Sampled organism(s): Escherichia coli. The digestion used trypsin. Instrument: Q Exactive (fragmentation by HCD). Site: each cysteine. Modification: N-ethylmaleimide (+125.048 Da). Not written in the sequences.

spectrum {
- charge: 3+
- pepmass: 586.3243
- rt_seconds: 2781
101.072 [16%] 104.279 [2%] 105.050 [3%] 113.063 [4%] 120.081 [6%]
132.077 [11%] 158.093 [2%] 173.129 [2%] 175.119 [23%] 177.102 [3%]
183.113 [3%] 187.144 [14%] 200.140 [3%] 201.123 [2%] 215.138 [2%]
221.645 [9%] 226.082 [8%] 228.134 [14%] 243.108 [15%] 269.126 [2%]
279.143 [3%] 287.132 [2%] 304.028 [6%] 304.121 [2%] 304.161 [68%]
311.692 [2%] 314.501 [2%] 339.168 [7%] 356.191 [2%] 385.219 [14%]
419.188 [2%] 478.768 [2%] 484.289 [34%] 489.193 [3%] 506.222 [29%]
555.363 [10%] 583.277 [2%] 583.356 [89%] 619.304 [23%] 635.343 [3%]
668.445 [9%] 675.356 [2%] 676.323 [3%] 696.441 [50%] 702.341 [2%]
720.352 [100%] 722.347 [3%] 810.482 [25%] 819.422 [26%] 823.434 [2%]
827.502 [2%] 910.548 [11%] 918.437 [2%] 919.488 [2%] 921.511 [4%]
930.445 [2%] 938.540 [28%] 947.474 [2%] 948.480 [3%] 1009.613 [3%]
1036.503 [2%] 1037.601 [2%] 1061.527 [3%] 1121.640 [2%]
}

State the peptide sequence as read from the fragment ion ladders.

Precursor neutral mass is 1755.951 Da (m/z 586.3243, charge state 3+).

y ladder, read from the C-terminal end, beginning with water plus a proton (19.018):
y1 175.119: +156.101 = R
y2 304.161: +129.042 = E
y3 419.188: +115.027 = D
y4 506.222: +87.034 = S
y5 619.304: +113.082 = L/I
y6 720.352: +101.048 = T
y7 819.422: +99.070 = V
y8 947.474: +128.052 = Q
y9 1061.527: +114.053 = N
Subtracting the last y ion from MH+: 695.43 = residues not identified by this step

Beginning at a proton (1.007), read the b ions from the N-terminus:
b ion 385.219: +384.212 = residues not identified by this step
b ion 484.289: +99.070 = V
b ion 583.356: +99.067 = V
b ion 696.441: +113.085 = L/I
b ion 810.482: +114.041 = N
b ion 938.540: +128.058 = Q
b ion 1037.601: +99.061 = V

Putting the steps together: [gap 384.212]VVLNQVTLSDER. This is not a full sequence. Leu and Ile weigh the same, so both are written L.

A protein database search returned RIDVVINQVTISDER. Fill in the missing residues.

RID weighs 384.212, for the gap of 384.212.
Peptide mass: 1755.948 Da (calculated).

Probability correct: 0.99
Fragment annotation: 175.119 (y1); 304.161 (y2); 419.188 (y3); 506.222 (y4); 619.304 (y5); 720.352 (y6); 819.422 (y7); 947.474 (y8); 1061.527 (y9); 385.219 (b3); 484.289 (b4); 583.356 (b5); 696.441 (b6); 810.482 (b7); 938.540 (b8); 1037.601 (b9); 158.093 (y1-NH3); 287.132 (y2-NH3); 489.193 (y4-NH3); 702.341 (y6-H2O); 930.445 (y8-NH3); 921.511 (b8-NH3); 1121.640 (b10-NH3); 555.363 (a5); 668.445 (a6); 910.548 (a8); 1009.613 (a9); 173.129 (int VT-CO); 183.113 (int VT-H2O); 187.144 (int TI-CO); 200.140 (int IN-CO); 201.123 (int VT); 215.138 (int TI); 228.134 (int IN); 243.108 (int NQ); 356.191 (int INQ); 101.072 (Imm-Q); 948.480 (y8 isotope)